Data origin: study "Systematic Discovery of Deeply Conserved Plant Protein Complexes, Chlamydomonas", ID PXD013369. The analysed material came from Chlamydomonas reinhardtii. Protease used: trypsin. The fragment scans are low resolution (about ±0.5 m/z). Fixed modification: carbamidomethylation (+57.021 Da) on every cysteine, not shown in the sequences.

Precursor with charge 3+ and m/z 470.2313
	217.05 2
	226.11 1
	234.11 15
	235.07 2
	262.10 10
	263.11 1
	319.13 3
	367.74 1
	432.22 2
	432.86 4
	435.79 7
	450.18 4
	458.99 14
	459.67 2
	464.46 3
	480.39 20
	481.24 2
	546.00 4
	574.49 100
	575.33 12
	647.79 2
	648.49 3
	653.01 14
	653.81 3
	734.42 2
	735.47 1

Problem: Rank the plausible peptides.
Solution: NFGMPQPNGYRK
Estimated probability: 99%

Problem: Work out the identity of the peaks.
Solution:
- a2, 234.11
- b2, 262.10
- b3, 319.13
- b4, 450.18
- p-H2O^3+, 464.46
- y8^2+, 480.39
- y9^2+, 546.00
- y10^2+, 574.49
- y6, 734.42
- y6 isotope, 735.47

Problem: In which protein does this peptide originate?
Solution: acetyl-CoA carboxytransferase (CHLRE_12g519100v5, A8J646), residues 195 to 206.